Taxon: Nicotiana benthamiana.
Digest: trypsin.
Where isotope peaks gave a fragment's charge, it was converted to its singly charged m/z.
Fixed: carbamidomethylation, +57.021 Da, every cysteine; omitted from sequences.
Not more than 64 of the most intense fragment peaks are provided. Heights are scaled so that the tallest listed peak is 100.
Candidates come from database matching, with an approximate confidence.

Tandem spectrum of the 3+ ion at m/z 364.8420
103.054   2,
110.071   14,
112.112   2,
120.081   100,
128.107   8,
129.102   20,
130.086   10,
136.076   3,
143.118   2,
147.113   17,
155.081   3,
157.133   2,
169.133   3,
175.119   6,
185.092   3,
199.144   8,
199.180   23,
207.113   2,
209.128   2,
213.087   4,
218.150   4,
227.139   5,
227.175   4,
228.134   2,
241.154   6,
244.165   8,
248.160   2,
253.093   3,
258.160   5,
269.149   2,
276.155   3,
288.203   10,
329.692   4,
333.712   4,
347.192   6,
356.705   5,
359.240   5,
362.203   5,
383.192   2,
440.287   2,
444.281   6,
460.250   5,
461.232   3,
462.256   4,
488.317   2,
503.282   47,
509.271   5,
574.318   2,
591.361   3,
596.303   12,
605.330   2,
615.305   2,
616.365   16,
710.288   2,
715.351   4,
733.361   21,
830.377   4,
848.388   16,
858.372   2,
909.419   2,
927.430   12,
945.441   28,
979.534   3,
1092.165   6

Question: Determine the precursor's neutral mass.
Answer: From (m/z − 1.00728) × 3 we get 1091.504 Da.

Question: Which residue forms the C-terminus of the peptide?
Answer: Residue: lysine (K).

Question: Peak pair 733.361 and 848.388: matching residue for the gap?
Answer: Peak-to-peak difference 115.027; matches aspartate (D), residue mass 115.027.

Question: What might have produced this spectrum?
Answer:
- FPDHSFGSAK: 99%

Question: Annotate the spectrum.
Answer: 110.071 -> immonium H, 120.081 -> immonium F, 129.102 -> y1-H2O, 130.086 -> y1-NH3, 147.113 -> y1, 185.092 -> internal PD-CO, 213.087 -> internal PD, 218.150 -> y2, 253.093 -> internal DH, 362.203 -> y4, 509.271 -> y5, 596.303 -> y6, 715.351 -> y7-H2O, 733.361 -> y7, 830.377 -> y8-H2O, 848.388 -> y8, 927.430 -> y9-H2O, 945.441 -> y9

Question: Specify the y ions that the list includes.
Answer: y1, y2, y4, y5, y6, y7, y8 and y9.

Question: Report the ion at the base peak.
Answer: Assignment for m/z 120.081: immonium F, i.e. the immonium ion of phenylalanine.

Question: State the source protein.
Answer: KH domain-containing protein At4g18375-like (LOC104238535, A0A1U7XXF7, Nicotiana sylvestris), residues 552 to 561 (other genes whose proteins hold it: 2).